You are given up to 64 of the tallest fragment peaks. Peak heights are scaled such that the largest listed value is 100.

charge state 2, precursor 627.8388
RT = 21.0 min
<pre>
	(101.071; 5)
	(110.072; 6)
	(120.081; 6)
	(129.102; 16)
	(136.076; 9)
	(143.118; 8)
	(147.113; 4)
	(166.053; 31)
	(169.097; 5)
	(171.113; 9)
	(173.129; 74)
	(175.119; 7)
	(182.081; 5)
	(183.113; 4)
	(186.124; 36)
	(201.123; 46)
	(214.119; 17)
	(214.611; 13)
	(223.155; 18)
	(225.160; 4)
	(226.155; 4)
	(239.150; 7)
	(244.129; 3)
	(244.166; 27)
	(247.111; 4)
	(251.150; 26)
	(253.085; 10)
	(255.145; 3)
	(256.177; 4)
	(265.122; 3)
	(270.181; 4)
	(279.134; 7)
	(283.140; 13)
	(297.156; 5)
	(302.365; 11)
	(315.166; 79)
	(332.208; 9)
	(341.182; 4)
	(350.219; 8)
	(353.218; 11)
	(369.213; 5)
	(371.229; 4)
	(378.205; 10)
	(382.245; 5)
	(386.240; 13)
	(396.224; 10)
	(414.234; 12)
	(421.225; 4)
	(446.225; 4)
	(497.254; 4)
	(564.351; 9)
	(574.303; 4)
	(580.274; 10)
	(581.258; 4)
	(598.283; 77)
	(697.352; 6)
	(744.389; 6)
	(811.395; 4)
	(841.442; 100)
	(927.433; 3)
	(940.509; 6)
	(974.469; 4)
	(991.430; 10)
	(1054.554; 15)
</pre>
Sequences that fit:
* TVNVPGQLSDPK, probability 99%
Modifications: none | Theoretical neutral mass: 1253.6616 Da | Explained intensity: 65% | Backbone bonds with an ion: 7 of 11 | Residues whose order the peaks leave open: T1-V2, G6-L8, S9-D10
Matched peaks:
- 101.07: immonium Q
- 129.10: y1-H2O
- 147.11: y1
- 173.13: a2
- 183.11: b2-H2O
- 186.12: internal VN-CO
- 201.12: b2
- 214.12: internal VN
- 226.16: y2-H2O
- 244.17: y2
- 283.14: internal PGQ
- 297.16: b3-H2O
- 315.17: b3
- 341.18: y3-H2O
- 386.24: a4
- 396.22: b4-H2O
- 414.23: b4
- 421.23: y8^2+
- 446.23: y4
- 598.28: internal PGQLSD
- 744.39: y7
- 841.44: y8
- 940.51: y9
- 1054.55: y10

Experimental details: The material is from Legionella pneumophila. Protein cleavage by trypsin. MS2 spectra: HCD, acquired on Q Exactive.